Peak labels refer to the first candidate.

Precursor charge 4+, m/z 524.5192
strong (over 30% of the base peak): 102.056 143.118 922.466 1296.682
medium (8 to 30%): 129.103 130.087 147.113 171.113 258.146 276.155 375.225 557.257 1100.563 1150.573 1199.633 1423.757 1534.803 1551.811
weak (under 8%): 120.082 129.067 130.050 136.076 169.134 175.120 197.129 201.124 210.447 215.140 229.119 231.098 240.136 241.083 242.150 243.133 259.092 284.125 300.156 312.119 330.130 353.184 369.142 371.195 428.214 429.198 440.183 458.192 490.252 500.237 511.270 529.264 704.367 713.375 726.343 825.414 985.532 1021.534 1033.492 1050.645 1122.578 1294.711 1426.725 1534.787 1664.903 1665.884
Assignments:
  147.11 y1 +K
  276.16 y2 +E
  375.23 y3 +V
  490.25 y4 +D
  985.53 y8
  1100.56 y9 +D
  1199.63 y10 +V
  1296.68 y11 +P
  171.11 b2 +AV
  300.16 b3 +E
  429.20 b4 +E
  500.24 b5 +A
  557.26 b6 +G
  129.10 y1-H2O
  130.09 y1-NH3
  258.15 y2-H2O
  704.37 y12-H2O^2+
  143.12 a2
  529.26 a6
  129.07 internal AG
  169.13 internal PV-CO
  197.13 internal PV
  201.12 internal VE-CO
  215.14 internal IE-CO
  229.12 internal VE
  231.10 internal EE-CO
  241.08 internal EE-H2O
  242.15 internal AGI
  243.13 internal IE
  259.09 internal EE
  312.12 internal EEA-H2O
  330.13 internal EEA
  371.20 internal EAGI
  102.06 immonium E
Candidate: AVEEAGIEPVDRPEIDVEK
Est. probability: 99%
Mods: none
Monoisotopic mass: 2094.0481 Da
Error: -0.2 ppm
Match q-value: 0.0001
Protein: Trigger factor (tig, P80698)
Location: 79-97
Precursor neutral mass: 2094.048 Da
Residues whose order the peaks leave open: A1-V2, I7-E8, R12-I15

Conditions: This one is from Bacillus subtilis subsp. subtilis str. 168. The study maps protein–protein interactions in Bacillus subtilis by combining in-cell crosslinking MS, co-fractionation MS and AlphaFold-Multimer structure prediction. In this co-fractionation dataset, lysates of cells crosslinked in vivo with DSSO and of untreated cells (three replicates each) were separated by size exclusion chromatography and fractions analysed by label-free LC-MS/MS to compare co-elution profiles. Sample details: strain: 168. Proteolytic enzyme: trypsin. The measurements were made on Q Exactive.